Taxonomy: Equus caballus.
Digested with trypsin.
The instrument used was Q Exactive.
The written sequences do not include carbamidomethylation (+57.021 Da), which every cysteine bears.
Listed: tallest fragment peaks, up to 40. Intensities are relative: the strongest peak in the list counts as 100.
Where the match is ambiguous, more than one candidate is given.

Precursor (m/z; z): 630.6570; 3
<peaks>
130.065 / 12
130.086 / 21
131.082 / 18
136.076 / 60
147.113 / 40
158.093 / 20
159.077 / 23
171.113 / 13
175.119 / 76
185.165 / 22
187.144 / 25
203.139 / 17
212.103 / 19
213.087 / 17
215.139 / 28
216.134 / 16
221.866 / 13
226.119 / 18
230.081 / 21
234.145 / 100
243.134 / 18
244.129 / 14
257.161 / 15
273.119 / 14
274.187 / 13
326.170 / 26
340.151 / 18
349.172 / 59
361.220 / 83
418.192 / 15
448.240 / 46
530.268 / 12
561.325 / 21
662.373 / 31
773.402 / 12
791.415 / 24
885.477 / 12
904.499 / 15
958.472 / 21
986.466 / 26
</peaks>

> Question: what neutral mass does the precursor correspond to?
The calculation (m/z − 1.00728) × 3 returns 1888.949 Da.

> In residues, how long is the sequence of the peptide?
18 amino acid residues.

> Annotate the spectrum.
147.113 [y1 +K], 234.145 [y2 +S], 349.172 [y3 +D], 448.240 [y4 +V], 561.325 [y5 +L], 662.373 [y6 +T], 791.415 [y7 +E], 904.499 [y8 +L], 159.077 [b2 +AS], 530.268 [b5 +QSR], 986.466 [b10], 130.086 [y1-17], 216.134 [y2-18], 773.402 [y7-18], 131.082 [a2], 958.472 [a10], 187.144 [int TL-28], 212.103 [int PN], 215.139 [int TL], 243.134 [int LE]

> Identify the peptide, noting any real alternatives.
ASQSRPNSSALETLVDSK (0.99)

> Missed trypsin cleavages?
The peptide contains none.

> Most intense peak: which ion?
The ion observed at m/z 234.145 is y2. It represents the last 2 residues (SK), charge 1+.

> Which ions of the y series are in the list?
y1, y2, y3, y4, y5, y6, y7 and y8.